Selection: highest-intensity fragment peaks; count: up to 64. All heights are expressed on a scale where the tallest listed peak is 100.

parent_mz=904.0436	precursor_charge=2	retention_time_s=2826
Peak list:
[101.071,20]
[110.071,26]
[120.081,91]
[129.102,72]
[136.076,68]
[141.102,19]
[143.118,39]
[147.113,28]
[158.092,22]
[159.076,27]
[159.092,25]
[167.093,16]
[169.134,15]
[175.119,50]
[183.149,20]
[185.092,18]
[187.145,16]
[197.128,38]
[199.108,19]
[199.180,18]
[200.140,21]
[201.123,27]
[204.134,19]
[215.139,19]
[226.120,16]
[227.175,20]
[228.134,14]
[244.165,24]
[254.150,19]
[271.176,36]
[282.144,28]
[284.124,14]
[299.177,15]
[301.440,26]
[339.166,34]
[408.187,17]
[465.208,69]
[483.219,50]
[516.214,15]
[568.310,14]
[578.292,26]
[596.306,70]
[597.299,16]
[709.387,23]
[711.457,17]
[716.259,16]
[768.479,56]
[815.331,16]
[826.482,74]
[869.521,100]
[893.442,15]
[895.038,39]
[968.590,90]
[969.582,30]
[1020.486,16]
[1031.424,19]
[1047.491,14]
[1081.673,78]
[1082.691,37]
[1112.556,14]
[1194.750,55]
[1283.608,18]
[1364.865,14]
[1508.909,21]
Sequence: unidentified

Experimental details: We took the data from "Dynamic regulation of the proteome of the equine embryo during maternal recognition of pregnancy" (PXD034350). The analysed material came from Equus caballus. Experimental condition: material: embryo (conceptus). Proteolysis: trypsin. Data were collected with HCD fragmentation on Q Exactive HF.